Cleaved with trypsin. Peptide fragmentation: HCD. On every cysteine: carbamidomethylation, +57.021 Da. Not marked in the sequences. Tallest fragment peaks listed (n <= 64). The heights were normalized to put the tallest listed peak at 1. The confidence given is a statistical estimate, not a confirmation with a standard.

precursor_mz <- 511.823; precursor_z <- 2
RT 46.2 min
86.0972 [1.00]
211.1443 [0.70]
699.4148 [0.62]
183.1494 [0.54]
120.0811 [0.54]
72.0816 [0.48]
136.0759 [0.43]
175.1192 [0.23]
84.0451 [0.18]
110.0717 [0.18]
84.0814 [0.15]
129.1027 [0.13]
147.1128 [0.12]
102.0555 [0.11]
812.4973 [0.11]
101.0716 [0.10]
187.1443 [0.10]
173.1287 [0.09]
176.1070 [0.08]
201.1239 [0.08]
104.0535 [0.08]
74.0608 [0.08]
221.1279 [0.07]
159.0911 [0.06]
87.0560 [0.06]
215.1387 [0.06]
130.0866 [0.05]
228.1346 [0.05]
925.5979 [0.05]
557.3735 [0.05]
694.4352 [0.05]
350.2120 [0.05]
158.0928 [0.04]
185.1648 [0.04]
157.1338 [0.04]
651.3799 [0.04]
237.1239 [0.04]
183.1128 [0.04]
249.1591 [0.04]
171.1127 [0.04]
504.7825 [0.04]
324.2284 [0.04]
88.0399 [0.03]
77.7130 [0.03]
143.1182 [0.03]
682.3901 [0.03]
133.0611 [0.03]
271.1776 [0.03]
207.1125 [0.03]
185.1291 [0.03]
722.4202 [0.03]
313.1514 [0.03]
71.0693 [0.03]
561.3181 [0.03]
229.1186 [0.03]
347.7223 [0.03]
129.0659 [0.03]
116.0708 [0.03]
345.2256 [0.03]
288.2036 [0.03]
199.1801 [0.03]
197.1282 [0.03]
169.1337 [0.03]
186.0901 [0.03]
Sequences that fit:
  PLIPTNLVR (likely, 65%)
  PLLPSQLVR (unlikely, 20%)
More than one sequence is compatible with the scan.
Observed mass: 1021.631 Da
Peak annotations for the leading candidate:
175.1192  y1 +R
699.4148  y6
350.2120  y6++
812.4973  y7 +I
211.1443  b2 +PL
324.2284  b3 +I
158.0928  y1-NH3
682.3901  y6-NH3
183.1494  a2
228.1346  int(NL)
313.1514  int(PTN)
72.0816  imm. V
74.0608  imm. T
86.0972  imm. L/I
87.0560  imm. N